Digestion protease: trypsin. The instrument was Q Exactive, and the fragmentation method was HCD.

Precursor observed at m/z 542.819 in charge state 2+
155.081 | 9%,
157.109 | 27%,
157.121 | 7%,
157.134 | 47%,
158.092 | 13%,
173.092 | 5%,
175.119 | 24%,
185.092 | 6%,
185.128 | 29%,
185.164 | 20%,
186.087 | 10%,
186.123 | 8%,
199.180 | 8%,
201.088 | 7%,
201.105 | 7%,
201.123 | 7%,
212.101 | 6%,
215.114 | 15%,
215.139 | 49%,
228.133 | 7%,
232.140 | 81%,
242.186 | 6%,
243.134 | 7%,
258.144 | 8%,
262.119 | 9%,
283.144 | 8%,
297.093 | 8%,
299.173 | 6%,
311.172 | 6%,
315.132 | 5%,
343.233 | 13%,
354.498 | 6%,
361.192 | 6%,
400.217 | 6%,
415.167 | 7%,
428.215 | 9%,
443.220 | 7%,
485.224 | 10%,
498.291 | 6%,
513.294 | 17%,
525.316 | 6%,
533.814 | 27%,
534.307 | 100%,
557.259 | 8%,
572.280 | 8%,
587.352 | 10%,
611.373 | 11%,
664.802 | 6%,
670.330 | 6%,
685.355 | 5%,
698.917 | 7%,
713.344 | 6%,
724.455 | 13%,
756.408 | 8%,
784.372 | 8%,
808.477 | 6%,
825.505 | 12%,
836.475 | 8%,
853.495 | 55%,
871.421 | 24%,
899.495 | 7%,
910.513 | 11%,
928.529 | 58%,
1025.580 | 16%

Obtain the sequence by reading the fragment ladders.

Neutral mass 1083.623 Da (precursor m/z 542.819, 2+).

y series, C-terminal residue first, counted from water plus a proton (19.018):
y1 175.119: +156.101 = R
y2 232.140: +57.021 = G
y 587.352: +355.212 = an unread stretch
y 928.529: +341.177 = an unread stretch
Beyond the last y ion, up to the whole peptide (MH+): 156.10 = R

Reading the b ions from the N-terminus, with a proton (1.007) as the start:
b 498.291: +497.284 = an unread stretch
b 611.373: +113.082 = L/I
b 724.455: +113.082 = L/I
b 853.495: +129.040 = E
b 910.513: +57.018 = G
MH+ - H2O - last b ion: 156.11 = R

Sequence with mass gaps: R[341.177]LLEGR. Mass does not tell L from I, so L stands for either.

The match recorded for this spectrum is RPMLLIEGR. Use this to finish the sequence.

- PML: calculated 341.177, observed 341.177
The peptide's calculated mass is 1083.622 Da.

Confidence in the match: 99%
Peak assignments:
ion	m/z
y1-H2O+	157.11
y1-NH3+	158.09
y1+	175.12
y2-NH3+	215.11
int(IE-CO)	215.14
y2+	232.14
int(IE)	243.13
b4+	498.29
parent-H2O++	533.81
parent-NH3++	534.31
y5+	587.35
b5+	611.37
b6+	724.46
a7+	825.51
b7-NH3+	836.48
b7+	853.50
b8+	910.51
y8+	928.53